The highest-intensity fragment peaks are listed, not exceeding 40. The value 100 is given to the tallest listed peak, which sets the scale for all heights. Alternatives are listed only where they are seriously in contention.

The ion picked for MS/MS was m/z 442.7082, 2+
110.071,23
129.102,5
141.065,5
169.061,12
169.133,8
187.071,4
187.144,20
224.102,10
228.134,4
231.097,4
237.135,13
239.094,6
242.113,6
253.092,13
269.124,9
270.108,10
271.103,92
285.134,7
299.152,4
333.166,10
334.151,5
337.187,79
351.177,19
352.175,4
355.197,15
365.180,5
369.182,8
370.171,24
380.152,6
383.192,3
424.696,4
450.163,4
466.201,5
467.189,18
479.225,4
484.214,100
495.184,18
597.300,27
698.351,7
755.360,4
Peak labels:
271.10: y2 +HD
370.17: y3 +V
484.21: y4 +N
597.30: y5 +I
299.15: y5++
698.35: y6 +T
755.36: y7 +G
187.07: b2 +EG
253.09: y2-H2O
466.20: y4-H2O
467.19: y4-NH3
369.18: y7-H2O++
169.06: b2-H2O
270.11: b3-H2O
383.19: b4-H2O
228.13: int(IN)
237.14: int(VH)
351.18: int(NVH)
110.07: imm H
Peptide call: EGTINVHD (99%)
Modifications: none; Elemental formula: C36H57N11O15; Intensity explained: 63%; Cleavages seen: 6 of 7; From protein: Mucin-1 (MUC1, P15941); Species: Homo sapiens; Precursor neutral mass: 883.402 Da; Order not shown by the fragments: H7-D8

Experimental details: Species of origin: Homo sapiens. Dissociation method: HCD.